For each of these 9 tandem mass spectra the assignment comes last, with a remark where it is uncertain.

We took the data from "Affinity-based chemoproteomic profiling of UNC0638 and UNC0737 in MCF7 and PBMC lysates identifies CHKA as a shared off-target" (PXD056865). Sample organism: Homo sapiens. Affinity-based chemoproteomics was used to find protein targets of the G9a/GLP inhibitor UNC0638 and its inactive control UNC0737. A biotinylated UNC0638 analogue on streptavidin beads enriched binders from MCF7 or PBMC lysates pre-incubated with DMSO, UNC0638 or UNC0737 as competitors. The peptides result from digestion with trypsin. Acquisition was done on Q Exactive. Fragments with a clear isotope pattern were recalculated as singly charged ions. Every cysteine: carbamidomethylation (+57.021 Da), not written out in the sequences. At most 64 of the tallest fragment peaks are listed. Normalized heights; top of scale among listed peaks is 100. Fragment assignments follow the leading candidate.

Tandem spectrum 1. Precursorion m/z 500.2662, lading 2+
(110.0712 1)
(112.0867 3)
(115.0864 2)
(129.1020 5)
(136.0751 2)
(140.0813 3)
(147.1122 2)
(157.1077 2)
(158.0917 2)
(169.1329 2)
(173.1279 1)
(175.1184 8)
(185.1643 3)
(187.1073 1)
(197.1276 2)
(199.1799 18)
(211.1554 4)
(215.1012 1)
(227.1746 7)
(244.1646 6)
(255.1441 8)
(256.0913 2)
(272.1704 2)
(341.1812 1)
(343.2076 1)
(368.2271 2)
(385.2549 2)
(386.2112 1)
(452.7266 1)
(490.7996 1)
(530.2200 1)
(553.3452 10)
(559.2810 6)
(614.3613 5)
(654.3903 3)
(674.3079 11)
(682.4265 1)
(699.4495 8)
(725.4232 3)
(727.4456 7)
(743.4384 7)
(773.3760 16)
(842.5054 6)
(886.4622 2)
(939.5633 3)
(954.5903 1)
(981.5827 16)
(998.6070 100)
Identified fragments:
imm R-NH3: 112.0867
y1-H2O: 157.1077
y1-NH3: 158.0917
y1: 175.1184
b3-H2O: 256.0913
y3-NH3: 368.2271
y3: 385.2549
y5: 553.3452
y6: 654.3903
y7: 725.4232
Proposed peptides:
#1 DGTATPAPIR via the M+1 peak [80%]

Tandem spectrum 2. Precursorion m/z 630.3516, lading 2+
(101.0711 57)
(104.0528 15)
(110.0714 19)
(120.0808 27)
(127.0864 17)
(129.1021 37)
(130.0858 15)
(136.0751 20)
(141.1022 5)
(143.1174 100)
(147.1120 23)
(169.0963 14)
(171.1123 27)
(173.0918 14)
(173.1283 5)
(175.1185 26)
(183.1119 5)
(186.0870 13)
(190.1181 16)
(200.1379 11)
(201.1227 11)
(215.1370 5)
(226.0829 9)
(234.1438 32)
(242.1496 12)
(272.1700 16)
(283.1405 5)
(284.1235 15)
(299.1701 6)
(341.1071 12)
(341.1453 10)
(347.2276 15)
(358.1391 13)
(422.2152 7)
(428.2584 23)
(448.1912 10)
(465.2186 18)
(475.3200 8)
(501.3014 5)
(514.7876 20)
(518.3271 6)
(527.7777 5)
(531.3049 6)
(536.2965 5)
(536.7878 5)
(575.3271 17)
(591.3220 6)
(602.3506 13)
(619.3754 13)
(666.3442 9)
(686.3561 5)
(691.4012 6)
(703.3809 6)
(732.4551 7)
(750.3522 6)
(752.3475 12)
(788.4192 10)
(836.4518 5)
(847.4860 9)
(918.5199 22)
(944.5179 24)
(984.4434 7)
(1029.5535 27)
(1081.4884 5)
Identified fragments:
imm Q: 101.0711
y1-H2O: 129.1021
y1-NH3: 130.0858
a2: 143.1174
y1: 147.1120
b2: 171.1123
y2: 234.1438
b3: 299.1701
y3: 347.2276
y4-NH3: 501.3014
y4: 518.3271
y9-H2O(2+): 536.2965
y9-NH3(2+): 536.7878
y5-NH3: 602.3506
y5: 619.3754
y6: 732.4551
y7: 847.4860
Proposed peptides:
#1 GIQNDLTK[Carbamyl]LSK [90%]
Mods: carbamylation on K8; Theoretical neutral mass: 1258.6881 Da; Organism: Homo sapiens; Order taken from the database: G1-I2

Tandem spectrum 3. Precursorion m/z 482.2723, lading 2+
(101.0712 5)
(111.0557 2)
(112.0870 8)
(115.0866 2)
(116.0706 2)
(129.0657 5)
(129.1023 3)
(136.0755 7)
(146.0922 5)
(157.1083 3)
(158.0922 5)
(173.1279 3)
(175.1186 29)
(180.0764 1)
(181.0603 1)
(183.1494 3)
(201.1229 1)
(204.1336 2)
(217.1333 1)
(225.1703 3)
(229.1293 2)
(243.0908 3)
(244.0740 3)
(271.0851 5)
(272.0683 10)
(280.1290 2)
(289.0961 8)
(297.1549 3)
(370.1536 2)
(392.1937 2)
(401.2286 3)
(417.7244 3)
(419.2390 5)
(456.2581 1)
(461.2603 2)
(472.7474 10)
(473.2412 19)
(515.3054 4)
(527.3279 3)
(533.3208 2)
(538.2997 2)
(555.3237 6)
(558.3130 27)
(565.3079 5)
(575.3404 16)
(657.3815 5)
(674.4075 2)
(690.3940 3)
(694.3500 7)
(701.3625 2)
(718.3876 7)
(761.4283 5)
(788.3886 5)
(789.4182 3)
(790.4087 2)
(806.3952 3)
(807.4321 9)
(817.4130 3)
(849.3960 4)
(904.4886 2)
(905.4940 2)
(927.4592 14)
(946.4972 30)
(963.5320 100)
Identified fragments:
imm Q: 101.0712
imm R-NH3: 112.0870
imm Y: 136.0755
y1-H2O: 157.1083
y1-NH3: 158.0922
y1: 175.1186
y2-NH3: 229.1293
y3-NH3: 392.1937
a5: 527.3279
b5-NH3: 538.2997
b5: 555.3237
a6: 690.3940
b6-NH3: 701.3625
b6: 718.3876
a7: 761.4283
b7: 789.4182
precursor: 963.5320
Proposed peptides:
#1 [Carbamyl]-QIAKAYAR [35%]

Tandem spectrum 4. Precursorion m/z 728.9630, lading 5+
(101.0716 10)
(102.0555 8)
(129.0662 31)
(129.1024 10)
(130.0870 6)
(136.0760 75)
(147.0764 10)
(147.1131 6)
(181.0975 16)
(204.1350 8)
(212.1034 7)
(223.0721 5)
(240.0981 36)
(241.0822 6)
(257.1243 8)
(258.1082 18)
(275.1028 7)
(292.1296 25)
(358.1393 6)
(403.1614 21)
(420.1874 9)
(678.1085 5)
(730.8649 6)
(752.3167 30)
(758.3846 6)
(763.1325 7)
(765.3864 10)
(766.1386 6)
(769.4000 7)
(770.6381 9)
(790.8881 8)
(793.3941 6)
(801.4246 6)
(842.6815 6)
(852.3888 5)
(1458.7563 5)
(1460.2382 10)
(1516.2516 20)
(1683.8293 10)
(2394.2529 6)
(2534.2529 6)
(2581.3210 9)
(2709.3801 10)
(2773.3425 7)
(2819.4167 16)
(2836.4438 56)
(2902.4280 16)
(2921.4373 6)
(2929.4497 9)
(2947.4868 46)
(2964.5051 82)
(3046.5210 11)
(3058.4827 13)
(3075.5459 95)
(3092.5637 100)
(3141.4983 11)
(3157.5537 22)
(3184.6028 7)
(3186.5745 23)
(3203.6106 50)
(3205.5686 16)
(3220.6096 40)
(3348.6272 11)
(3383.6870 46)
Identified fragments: no assignments
Proposed peptides: unassigned

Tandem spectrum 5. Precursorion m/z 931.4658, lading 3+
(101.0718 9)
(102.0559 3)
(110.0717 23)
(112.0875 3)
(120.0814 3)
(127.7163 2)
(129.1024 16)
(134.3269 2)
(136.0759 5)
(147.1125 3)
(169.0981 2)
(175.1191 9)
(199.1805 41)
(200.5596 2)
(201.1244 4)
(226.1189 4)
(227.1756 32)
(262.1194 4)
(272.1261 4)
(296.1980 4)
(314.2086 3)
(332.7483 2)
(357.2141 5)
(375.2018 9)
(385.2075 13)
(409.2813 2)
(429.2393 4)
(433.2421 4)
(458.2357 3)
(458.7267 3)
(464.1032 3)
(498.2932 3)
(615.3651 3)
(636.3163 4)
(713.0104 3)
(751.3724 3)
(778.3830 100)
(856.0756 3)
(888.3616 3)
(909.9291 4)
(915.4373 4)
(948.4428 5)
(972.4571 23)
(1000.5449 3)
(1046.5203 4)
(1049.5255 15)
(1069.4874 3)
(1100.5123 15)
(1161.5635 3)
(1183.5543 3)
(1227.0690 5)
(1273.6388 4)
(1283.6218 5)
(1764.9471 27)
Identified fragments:
imm Q: 101.0718
imm E: 102.0559
imm H: 110.0717
imm R-NH3: 112.0875
imm F: 120.0814
imm Y: 136.0759
y1: 175.1191
a2: 199.1805
LS internal: 201.1244
b2: 227.1756
ILS-H2O internal: 296.1980
ILS internal: 314.2086
LDK internal: 357.2141
b4-H2O: 409.2813
y12(2+): 636.3163
y7: 778.3830
y23(3+): 856.0756
y8: 915.4373
y9: 972.4571
y19(2+): 1069.4874
y21(2+): 1183.5543
y22(2+): 1227.0690
y23(2+): 1283.6218
Proposed peptides:
#1 LILSLDKDTYEETGLQ[Deamidated]GHPSQFSGR [45%]

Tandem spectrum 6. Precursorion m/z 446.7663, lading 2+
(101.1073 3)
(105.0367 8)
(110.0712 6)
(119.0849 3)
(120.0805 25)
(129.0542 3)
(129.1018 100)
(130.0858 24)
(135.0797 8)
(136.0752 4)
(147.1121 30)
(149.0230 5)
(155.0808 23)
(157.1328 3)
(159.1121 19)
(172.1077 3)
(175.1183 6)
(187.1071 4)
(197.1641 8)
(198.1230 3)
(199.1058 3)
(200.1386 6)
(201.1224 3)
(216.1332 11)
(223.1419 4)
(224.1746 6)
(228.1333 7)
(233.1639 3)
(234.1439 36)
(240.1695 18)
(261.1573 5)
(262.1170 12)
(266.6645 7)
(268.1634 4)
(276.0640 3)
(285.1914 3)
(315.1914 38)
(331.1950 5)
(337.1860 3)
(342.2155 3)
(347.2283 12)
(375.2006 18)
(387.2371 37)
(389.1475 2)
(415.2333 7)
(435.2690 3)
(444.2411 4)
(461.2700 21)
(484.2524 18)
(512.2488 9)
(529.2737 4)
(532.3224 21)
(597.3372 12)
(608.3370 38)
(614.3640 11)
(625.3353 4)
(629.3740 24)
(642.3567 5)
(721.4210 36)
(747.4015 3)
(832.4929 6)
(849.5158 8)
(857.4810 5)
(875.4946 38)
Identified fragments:
imm K: 101.1073
imm F: 120.0805
y1-H2O: 129.1018
y1-NH3: 130.0858
y1: 147.1121
b1: 172.1077
y2-H2O: 216.1332
y2: 234.1439
b2-NH3: 268.1634
b2: 285.1914
y3: 347.2283
LFN internal: 375.2006
b3-NH3: 415.2333
y4-NH3: 444.2411
y4: 461.2700
b4-NH3: 529.2737
y5: 608.3370
b5-NH3: 642.3567
y6: 721.4210
Proposed peptides:
#1 [Carbamyl]-KLFNLSK [90%]
Mods: carbamylation on the N-terminus; Theoretical neutral mass: 891.5178 Da; Organism: Homo sapiens; Order taken from the database: none

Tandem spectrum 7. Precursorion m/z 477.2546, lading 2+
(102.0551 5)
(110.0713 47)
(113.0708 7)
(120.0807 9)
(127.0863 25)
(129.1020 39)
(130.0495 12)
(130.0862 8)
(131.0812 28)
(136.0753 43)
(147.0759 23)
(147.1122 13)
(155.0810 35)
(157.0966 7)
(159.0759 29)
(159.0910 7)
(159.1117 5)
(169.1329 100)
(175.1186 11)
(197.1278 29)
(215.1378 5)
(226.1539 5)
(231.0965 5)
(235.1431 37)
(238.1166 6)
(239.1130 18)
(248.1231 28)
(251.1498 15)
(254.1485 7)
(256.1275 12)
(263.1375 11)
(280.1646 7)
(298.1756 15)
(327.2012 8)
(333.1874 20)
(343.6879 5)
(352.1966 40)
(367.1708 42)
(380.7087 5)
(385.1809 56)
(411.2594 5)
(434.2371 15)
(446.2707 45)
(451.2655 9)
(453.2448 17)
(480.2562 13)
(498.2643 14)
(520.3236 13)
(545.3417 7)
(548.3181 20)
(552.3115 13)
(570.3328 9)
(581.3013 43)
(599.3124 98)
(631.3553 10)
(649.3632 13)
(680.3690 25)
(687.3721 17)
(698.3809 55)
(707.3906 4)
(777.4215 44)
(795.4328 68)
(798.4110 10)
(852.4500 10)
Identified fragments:
imm H: 110.0713
GP-CO internal: 127.0863
y1-NH3: 130.0495
a2: 131.0812
y1: 147.0759
GP internal: 155.0810
b2: 159.0759
PV-CO internal: 169.1329
PV internal: 197.1278
TL internal: 215.1378
y2-NH3: 231.0965
b3-H2O: 238.1166
HT internal: 239.1130
y2: 248.1231
LH internal: 251.1498
GPV internal: 254.1485
b3: 256.1275
PVT-H2O internal: 280.1646
PVT internal: 298.1756
TLH internal: 352.1966
y3-H2O: 367.1708
y3: 385.1809
PVTL internal: 411.2594
VTLH internal: 451.2655
TLHT internal: 453.2448
y4-H2O: 480.2562
y4: 498.2643
PVTLH internal: 548.3181
y5-H2O: 581.3013
y5: 599.3124
PVTLHT internal: 649.3632
y6-H2O: 680.3690
y6: 698.3809
y7-H2O: 777.4215
y7: 795.4328
y8: 852.4500
Proposed peptides:
#1 TGPVTLHTQ [99%]
Mods: none; Theoretical neutral mass: 952.4978 Da; Organism: Homo sapiens; Order taken from the database: none

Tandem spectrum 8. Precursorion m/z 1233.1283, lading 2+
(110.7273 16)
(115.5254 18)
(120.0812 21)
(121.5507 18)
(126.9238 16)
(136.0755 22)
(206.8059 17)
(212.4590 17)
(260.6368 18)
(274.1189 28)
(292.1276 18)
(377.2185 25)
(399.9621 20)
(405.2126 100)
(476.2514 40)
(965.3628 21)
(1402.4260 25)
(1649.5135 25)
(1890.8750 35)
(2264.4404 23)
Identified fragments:
imm F: 120.0812
b2-H2O: 274.1189
b2: 292.1276
a3: 377.2185
b3: 405.2126
b4: 476.2514
Proposed peptides:
#1 [Carbamyl]-TFIAVPASNSGLCIVNDELFVR [40%]

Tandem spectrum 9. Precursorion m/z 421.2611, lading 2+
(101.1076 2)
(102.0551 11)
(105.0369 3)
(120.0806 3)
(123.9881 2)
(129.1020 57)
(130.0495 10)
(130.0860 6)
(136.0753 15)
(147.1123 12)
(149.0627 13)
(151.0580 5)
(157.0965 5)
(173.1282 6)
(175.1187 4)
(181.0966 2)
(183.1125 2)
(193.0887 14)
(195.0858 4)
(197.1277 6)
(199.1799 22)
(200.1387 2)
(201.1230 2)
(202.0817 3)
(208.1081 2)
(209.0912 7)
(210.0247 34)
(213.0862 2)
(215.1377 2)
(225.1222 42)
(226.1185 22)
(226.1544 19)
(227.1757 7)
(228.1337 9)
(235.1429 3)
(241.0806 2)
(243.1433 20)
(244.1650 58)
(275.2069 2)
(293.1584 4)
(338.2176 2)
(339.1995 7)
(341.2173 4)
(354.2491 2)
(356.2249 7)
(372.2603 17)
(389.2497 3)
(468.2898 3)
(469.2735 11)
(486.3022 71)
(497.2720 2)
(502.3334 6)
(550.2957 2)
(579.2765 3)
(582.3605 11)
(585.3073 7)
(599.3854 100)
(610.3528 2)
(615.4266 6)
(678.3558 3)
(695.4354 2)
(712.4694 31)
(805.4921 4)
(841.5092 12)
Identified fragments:
imm K: 101.1076
a1: 102.0551
y1-H2O: 129.1020
y1-NH3: 130.0860
y1: 147.1123
LI-CO internal: 199.1799
y2-H2O: 200.1387
y2-NH3: 201.1230
a2: 215.1377
b2-H2O: 225.1222
LI internal: 227.1757
y4-NH3(2+): 235.1429
K[Carbamyl]A internal: 243.1433
b6-H2O(2+): 339.1995
y3: 389.2497
y4-H2O: 468.2898
y4-NH3: 469.2735
y4: 486.3022
y5-NH3: 582.3605
y5: 599.3854
y6: 712.4694
precursor: 841.5092
Proposed peptides:
#1 ELIPK[Carbamyl]AK [45%]
#2 ELLPK[Carbamyl]AK [45%]